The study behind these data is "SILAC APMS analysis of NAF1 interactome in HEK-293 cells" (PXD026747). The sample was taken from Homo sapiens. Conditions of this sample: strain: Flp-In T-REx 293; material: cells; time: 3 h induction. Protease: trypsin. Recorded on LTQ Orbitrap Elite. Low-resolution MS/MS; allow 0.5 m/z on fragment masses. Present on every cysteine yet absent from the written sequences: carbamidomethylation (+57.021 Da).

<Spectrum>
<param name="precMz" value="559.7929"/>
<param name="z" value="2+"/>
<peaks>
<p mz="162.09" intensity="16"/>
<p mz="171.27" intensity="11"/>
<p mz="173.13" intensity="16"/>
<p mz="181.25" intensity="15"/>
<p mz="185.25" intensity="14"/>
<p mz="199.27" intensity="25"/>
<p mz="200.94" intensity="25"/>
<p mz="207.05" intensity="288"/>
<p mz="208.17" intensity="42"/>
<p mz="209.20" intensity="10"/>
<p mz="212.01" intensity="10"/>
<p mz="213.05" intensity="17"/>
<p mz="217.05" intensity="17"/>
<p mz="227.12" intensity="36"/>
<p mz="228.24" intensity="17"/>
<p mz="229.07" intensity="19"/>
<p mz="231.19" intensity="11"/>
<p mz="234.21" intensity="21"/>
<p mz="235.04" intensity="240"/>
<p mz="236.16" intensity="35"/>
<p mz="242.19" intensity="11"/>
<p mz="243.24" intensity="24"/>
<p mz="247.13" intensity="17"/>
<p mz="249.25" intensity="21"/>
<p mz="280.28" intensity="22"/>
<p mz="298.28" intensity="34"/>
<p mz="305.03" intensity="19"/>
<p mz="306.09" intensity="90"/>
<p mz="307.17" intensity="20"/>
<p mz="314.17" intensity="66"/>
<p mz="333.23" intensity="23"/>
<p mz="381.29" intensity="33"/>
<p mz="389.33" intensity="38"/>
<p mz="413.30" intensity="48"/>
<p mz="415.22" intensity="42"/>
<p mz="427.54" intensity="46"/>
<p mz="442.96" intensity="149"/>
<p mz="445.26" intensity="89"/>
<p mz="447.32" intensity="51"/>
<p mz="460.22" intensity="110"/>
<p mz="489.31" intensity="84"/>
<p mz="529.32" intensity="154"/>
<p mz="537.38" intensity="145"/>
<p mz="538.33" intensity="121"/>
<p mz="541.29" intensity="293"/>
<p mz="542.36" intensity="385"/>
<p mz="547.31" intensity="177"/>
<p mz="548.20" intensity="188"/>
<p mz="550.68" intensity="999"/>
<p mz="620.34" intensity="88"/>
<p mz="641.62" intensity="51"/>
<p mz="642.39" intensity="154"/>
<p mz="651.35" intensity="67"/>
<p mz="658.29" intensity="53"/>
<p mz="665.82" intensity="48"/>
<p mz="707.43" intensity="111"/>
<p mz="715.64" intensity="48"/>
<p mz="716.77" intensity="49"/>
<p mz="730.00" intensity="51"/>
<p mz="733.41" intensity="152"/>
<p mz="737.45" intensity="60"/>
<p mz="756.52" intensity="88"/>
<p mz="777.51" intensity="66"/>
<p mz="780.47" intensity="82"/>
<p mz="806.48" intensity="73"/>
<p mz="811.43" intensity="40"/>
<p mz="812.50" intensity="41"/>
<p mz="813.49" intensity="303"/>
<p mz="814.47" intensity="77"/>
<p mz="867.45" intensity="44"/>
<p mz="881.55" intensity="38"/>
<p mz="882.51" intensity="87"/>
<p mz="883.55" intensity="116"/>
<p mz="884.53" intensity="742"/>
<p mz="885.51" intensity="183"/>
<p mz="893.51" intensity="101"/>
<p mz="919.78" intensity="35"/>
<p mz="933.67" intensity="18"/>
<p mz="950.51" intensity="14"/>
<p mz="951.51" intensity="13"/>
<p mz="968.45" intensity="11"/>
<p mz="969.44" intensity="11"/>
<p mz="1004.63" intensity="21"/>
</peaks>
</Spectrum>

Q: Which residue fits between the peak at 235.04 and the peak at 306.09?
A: For a gap of 71.05, the match is alanine (A), with residue mass 71.04.

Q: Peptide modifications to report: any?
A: Yes, specifically a SILAC label on K10.

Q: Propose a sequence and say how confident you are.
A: {"SFAGNLNTYK[Label:2H(4)]": "99%"}

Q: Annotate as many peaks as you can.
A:
* 207.05 = a2
* 235.04 = b2
* 306.09 = b3
* 314.17 = y2
* 415.22 = y3
* 442.96 = y8++
* 460.22 = b5-NH3
* 529.32 = y4
* 550.68 = prec-H2O++
* 642.39 = y5
* 756.52 = y6
* 813.49 = y7
* 814.47 = y7 M+1
* 867.45 = y8-NH3
* 884.53 = y8
* 885.51 = y8 M+1
* 968.45 = b9

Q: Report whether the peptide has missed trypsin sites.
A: No missed cleavages.